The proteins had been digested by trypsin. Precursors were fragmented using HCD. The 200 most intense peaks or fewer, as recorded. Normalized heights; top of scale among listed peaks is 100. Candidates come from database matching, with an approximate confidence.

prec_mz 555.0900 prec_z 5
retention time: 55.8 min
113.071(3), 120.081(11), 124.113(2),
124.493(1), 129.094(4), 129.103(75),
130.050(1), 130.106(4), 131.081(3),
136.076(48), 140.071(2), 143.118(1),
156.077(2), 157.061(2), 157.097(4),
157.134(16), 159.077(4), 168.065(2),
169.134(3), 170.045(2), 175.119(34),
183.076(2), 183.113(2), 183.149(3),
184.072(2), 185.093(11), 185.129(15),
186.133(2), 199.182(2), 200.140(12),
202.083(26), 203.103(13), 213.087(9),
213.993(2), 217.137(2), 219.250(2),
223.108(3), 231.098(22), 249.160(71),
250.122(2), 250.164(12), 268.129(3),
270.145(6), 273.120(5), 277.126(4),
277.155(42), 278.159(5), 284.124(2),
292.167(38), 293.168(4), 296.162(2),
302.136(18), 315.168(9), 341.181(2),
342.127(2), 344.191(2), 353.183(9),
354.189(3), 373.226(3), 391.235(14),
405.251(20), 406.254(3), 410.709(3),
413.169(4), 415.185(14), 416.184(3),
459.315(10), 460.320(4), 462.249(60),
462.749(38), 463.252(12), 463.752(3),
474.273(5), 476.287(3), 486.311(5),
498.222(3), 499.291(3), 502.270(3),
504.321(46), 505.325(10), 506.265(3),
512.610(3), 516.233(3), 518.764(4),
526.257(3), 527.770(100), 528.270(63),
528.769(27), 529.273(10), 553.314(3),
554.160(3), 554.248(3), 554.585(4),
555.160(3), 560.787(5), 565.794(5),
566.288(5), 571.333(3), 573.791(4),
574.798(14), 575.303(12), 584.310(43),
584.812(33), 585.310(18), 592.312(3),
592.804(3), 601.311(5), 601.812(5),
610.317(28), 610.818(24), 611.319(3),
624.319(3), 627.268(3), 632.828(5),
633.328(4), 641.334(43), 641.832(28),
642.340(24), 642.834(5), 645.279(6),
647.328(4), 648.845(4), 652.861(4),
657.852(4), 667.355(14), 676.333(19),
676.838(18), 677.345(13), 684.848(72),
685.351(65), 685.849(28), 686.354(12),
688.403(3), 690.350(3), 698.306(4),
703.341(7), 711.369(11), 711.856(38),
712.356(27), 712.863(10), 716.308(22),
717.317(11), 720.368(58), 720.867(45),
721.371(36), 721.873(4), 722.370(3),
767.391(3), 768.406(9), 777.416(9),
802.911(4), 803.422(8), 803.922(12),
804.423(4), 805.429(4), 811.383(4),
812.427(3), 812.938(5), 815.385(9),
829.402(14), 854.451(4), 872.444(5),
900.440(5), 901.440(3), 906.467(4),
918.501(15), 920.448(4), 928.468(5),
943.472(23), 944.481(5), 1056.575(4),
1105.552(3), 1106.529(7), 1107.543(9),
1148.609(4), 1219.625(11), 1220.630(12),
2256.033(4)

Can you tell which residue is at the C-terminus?
Arginine [R].

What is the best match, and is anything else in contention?
IYKVPSTETEALASNLMGMFEKRR
Posterior probability: 99%
Next best: none in contention

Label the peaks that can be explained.
y1 175.119
y3 459.315
y7 2+ 462.249
y8 2+ 527.770
y9 2+ 584.310
y10 2+ 641.334
y11 2+ 684.848
y12 2+ 720.368
y14 2+ 812.427
b2 277.155
b3 405.251
b4 504.321
b6 688.403
b8 918.501
b10 2+ 574.798
b11 1219.625
b11 2+ 610.317
b15 2+ 802.911
y4-NH3 571.333
y7-NH3 906.467
y8-H2O 2+ 518.764
y11-NH3 2+ 676.333
y12-H2O 2+ 711.369
y12-NH3 2+ 711.856
y14-H2O 2+ 803.422
y14-NH3 2+ 803.922
b4-H2O 486.311
b10-H2O 2+ 565.794
b10-NH3 2+ 566.288
b11-H2O 2+ 601.311
b12-H2O 2+ 657.852
a2 249.160
internal AS-CO 131.081
internal PS-CO 157.097
internal AL-CO 157.134
internal AS 159.077
internal SN-H2O 184.072
internal PS 185.093
internal AL 185.129
internal SN 202.083
internal TE-CO 203.103
internal TE-H2O 213.087
internal TE 231.098
internal ASN 273.120
internal TEA-H2O 284.124
internal YK 292.167
internal TEA 302.136
internal SNL 315.168
internal YKV 391.235
internal PSTE 415.185
internal PSTET 516.233
internal PSTETE 645.279
immonium F 120.081
immonium Y 136.076
internal AL 13C 186.133
a2 13C 250.164
b2 13C 278.159
internal YK 13C 293.168
b3 13C 406.254
y3 13C 460.320
y7 2+ 13C 462.749
y7 2+ 13C2 463.252
y7 2+ 13C3 463.752
b4 13C 505.325
y8 2+ 13C 528.270
y8 2+ 13C2 528.769
y8 2+ 13C3 529.273
b10 2+ 13C 575.303
y9 2+ 13C 584.812
y9 2+ 13C2 585.310
b11-H2O 2+ 13C 601.812
b11 2+ 13C 610.818
b11 2+ 13C2 611.319
y10 2+ 13C 641.832
y11-NH3 2+ 13C 676.838
y11-NH3 2+ 13C2 677.345
y11 2+ 13C 685.351
y11 2+ 13C2 685.849
y11 2+ 13C3 686.354
y12-NH3 2+ 13C 712.356
y12-NH3 2+ 13C2 712.863
y12 2+ 13C 720.867
y12 2+ 13C2 721.371
y12 2+ 13C3 721.873
y14-NH3 2+ 13C 804.423
b11 13C 1220.630

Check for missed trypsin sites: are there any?
Missed after K3, K22 and R23; count 3.

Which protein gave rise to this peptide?
Rab GDP dissociation inhibitor alpha (GDI1, P31150), residues 116 to 139.